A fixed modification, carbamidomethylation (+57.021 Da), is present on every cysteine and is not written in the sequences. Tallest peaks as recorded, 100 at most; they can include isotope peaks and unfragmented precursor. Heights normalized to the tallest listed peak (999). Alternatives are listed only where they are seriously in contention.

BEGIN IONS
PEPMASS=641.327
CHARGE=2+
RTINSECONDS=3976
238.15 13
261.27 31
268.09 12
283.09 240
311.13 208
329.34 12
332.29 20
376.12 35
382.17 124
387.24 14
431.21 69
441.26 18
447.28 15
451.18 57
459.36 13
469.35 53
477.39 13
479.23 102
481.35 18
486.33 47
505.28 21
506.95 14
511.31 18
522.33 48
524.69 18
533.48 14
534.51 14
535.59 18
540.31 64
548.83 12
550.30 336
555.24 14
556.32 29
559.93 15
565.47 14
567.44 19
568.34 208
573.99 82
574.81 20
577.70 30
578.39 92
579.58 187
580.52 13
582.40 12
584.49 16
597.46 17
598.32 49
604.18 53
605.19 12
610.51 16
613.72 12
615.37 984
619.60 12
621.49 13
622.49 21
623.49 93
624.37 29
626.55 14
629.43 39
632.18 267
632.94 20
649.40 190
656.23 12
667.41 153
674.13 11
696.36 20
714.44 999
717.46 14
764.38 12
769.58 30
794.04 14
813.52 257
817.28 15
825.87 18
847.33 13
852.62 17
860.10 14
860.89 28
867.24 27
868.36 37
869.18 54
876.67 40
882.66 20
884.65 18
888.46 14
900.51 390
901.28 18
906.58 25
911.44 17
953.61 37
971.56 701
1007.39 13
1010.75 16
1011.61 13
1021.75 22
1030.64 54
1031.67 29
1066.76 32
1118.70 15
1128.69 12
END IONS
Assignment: YFASVVPAADNK (prob. 99%)
Theoretical neutral mass: 1280.6401 Da; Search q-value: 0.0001; Protein: Iron-sulfur cluster assembly SufBD family protein SAV0846 (SAV0846, Q99VF9); Residues: 160-171; Protein's organism: Staphylococcus aureus; Residues whose order the peaks leave open: Y1-F2, P7-A9, N11-K12
Peak identities: 261.27: y2; 283.09: a2; 311.13: b2; 376.12: y3; 382.17: b3; 451.18: b4-H2O; 469.35: b4; 486.33: y10^2; 540.31: a5; 550.30: b5-H2O; 568.34: b5; 598.32: y6-NH3; 615.37: y6; 632.18: parent-H2O^2; 649.40: b6-H2O; 667.41: b6; 696.36: y7-H2O; 714.44: y7; 813.52: y8; 900.51: y9; 906.58: b9; 953.61: y10-H2O; 971.56: y10

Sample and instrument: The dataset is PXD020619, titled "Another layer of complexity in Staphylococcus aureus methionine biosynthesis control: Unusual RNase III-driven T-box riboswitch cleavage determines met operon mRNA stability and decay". Sample species: Staphylococcus aureus subsp. aureus str. Newman. The study examines how a T-box riboswitch and RNase III/RNase J-mediated RNA decay control the methionine biosynthesis operon metICFE-mdh in Staphylococcus aureus. For proteomics, bacteria grown in chemically defined medium without methionine were given methionine and sampled over time, both for label-free protein quantification and for protein half-life determination by a SILAC-style heavy/light arginine and lysine medium switch. Enzymatic digestion was performed using trypsin. The method of fragmentation was CID. MS2 resolution: low (0.5 m/z tolerance).